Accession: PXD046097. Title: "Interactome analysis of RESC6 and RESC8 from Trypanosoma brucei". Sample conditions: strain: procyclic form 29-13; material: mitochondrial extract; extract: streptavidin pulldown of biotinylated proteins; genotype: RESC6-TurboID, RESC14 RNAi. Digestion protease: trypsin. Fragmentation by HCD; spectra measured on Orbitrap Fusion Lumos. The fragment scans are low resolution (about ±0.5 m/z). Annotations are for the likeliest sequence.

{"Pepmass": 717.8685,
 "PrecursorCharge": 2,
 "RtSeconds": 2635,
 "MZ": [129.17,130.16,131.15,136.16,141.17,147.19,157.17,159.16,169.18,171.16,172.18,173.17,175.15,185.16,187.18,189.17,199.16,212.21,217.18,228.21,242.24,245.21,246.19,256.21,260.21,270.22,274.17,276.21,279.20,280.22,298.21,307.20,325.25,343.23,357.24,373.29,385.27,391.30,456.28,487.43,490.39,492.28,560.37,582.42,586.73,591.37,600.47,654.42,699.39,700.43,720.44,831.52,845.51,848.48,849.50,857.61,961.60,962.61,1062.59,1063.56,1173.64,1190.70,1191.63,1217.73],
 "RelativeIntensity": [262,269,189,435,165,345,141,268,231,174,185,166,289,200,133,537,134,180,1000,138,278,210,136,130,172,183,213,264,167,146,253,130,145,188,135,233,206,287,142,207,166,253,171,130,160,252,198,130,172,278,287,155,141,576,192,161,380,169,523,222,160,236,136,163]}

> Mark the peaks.
157.17: y(1)-H2O, 175.15: y(1), 217.18: a(2), 245.21: b(2), 276.21: y(2), 373.29: b(3), 456.28: b(4)-H2O, 492.28: y(4), 591.37: y(5), 720.44: y(6), 848.48: y(7), 849.50: y(7) M+1, 961.60: y(8), 962.61: y(8) M+1, 1062.59: y(9), 1063.56: y(9) M+1, 1173.64: y(10)-NH3, 1190.70: y(10), 1191.63: y(10) M+1

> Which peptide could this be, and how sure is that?
MLQTLQEVSETR [99%]